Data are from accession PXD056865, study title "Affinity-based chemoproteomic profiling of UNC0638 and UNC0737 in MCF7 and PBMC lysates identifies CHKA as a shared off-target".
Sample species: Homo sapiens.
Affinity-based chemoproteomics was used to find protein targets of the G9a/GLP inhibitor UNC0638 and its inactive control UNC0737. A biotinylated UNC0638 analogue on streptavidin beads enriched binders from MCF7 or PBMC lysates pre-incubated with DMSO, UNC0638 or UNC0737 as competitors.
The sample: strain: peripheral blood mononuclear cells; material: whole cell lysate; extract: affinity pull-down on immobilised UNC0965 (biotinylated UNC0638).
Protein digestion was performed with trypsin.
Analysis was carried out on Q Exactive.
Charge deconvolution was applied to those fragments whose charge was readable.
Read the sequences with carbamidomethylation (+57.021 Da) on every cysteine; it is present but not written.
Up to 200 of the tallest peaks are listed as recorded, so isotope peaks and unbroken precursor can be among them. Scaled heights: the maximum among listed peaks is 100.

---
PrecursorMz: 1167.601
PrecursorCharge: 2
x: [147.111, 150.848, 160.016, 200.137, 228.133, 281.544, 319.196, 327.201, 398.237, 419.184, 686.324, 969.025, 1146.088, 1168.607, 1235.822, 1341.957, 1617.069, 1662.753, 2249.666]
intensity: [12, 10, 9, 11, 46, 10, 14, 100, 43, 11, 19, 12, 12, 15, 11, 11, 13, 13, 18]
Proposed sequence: [Carbamyl]-ALVAIGTHDLDTLSGPFTYTAK [0.40]
Identified fragments: 147.111 y1, 200.137 a2, 228.133 b2, 319.196 y3, 327.201 b3, 398.237 b4